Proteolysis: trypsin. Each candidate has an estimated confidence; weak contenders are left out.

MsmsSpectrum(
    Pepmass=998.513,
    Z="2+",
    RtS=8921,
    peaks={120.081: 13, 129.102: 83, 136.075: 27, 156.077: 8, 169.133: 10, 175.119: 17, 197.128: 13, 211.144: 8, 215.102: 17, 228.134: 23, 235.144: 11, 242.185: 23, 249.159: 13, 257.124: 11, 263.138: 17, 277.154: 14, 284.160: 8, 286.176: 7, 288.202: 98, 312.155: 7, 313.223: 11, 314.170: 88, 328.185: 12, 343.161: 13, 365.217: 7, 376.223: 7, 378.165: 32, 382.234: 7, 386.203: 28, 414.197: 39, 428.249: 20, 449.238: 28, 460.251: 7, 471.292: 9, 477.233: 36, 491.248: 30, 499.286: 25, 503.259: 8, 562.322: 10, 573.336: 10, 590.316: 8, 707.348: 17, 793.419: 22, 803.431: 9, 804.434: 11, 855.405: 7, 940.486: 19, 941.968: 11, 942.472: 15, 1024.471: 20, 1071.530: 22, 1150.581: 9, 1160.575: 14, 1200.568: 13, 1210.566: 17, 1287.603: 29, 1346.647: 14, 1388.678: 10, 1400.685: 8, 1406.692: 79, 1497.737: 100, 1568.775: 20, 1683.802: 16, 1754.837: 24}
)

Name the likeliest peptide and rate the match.
IKADAPLSEMFGYIGDLR (confidence 0.99)

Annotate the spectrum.
120.081: imm F | 136.075: imm Y | 175.119: y1 | 211.144: int. PL | 242.185: b2 | 249.159: int. YI-CO | 277.154: int. YI | 288.202: y2 | 313.223: b3 | 386.203: y3-NH3 | 428.249: b4 | 460.251: y4 | 471.292: a5 | 499.286: b5 | 573.336: y5 | 793.419: y7 | 940.486: y8 | 941.968: y17^2+ | 942.472: y17^2+ 13C | 1071.530: y9 | 1200.568: y10 | 1287.603: y11 | 1400.685: y12 | 1497.737: y13 | 1568.775: y14 | 1683.802: y15 | 1754.837: y16

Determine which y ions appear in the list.
y1, y2, y4, y5, y7, y8, y9, y10, y11, y12, y13, y14, y15, y16 and y17.

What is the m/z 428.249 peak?
At m/z 428.249: b4, corresponding to the first 4 residues (IKAD), charge 1+.

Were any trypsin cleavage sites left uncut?
1, on the C-terminal side of K2.

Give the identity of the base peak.
The signal at m/z 1497.737 corresponds to y13, namely the last 13 residues (PLSEMFGYIGDLR), charge 1+.